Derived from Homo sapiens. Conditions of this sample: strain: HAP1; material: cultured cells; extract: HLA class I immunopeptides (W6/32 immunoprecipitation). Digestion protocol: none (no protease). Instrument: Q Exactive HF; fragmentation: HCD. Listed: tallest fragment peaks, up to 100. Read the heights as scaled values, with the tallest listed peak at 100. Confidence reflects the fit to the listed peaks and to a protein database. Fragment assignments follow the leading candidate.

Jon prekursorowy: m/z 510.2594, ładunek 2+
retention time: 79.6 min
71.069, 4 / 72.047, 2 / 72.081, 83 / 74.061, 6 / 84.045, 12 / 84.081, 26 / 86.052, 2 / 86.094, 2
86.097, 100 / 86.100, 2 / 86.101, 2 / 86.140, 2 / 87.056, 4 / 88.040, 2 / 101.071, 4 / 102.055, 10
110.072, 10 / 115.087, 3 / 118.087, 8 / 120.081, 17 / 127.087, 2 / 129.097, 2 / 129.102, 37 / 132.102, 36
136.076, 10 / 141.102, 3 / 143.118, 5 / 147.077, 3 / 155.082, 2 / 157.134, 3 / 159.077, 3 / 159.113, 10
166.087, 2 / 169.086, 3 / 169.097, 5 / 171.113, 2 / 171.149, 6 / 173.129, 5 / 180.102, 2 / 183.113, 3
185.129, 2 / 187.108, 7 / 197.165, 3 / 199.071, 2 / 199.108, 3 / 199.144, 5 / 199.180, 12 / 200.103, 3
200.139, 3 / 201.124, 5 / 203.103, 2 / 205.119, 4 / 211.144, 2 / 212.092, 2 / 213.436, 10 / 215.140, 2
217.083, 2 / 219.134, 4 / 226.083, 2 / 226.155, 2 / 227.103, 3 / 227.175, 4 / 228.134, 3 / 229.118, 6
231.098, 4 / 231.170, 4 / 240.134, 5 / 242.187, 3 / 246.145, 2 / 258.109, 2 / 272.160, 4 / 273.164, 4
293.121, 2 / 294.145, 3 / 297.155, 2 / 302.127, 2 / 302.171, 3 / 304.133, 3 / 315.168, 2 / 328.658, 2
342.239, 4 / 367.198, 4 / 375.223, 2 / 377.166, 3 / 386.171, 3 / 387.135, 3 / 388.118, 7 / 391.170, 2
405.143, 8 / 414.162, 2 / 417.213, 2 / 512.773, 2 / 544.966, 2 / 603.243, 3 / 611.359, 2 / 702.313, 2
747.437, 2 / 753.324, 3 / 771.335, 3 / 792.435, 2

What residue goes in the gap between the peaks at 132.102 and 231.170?
The step is 99.068; valine (V) has residue mass 99.068 and matches it.

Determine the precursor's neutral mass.
(m/z − 1.00728) × 2 = 1018.504 Da.

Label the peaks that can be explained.
immonium L/I = 86.097, immonium V = 72.081, y1 = 132.102, immonium E-H2O = 84.045, immonium E = 102.055, b3 = 405.143, b3-NH3 = 388.118, immonium T = 74.061, a1 = 101.071, y2 = 231.170, b3-H2O = 387.135, b7-H2O = 771.335, b5 = 603.243, b2 = 258.109, b6 = 702.313

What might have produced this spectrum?
QEM[Oxidation]PTVSVL - confident

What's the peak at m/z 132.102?
The peak at m/z 132.102 comes from y1, that is, the last residue (L), charge 1+.

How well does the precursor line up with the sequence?
Theory gives m/z 510.2575; the error is then +3.7 ppm.